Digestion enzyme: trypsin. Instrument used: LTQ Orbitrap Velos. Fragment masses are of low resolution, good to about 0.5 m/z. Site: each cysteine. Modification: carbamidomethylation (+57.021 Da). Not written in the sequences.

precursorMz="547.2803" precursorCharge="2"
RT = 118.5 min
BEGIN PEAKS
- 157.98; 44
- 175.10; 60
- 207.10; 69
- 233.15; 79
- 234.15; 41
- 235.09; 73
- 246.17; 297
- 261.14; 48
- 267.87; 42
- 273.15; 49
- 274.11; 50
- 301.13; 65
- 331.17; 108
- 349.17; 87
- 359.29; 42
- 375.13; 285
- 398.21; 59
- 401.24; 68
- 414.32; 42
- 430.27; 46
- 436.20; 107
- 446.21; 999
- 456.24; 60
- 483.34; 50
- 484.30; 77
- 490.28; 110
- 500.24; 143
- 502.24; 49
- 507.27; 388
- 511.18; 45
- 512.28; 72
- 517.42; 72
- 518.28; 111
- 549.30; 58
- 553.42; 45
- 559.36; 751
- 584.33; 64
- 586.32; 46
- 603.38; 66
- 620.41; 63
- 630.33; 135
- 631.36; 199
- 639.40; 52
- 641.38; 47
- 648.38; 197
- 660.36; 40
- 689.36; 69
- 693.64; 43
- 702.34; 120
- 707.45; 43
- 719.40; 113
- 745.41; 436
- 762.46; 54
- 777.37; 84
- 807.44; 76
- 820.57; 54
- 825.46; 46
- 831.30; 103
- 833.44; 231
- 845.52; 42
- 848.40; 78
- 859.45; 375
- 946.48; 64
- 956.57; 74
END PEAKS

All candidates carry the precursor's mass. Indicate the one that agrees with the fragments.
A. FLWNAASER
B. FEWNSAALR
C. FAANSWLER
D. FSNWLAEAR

FSNWLAEAR, listed as D. How many b and y ions match? 4 for A, 6 for B, 3 for C and 14 for D.

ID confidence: confident, 99%
Assignments: {"175.10": "y(1)", "246.17": "y(2)", "375.13": "y(3)", "446.21": "y(4)", "559.36": "y(5)", "745.41": "y(6)", "859.45": "y(7)", "430.27": "y(7)++", "946.48": "y(8)", "235.09": "b(2)", "349.17": "b(3)", "648.38": "b(5)", "719.40": "b(6)", "848.40": "b(7)", "331.17": "b(3)-H2O", "518.28": "b(4)-NH3", "630.33": "b(5)-H2O", "631.36": "b(5)-NH3", "702.34": "b(6)-NH3", "831.30": "b(7)-NH3", "207.10": "a(2)", "507.27": "a(4)"}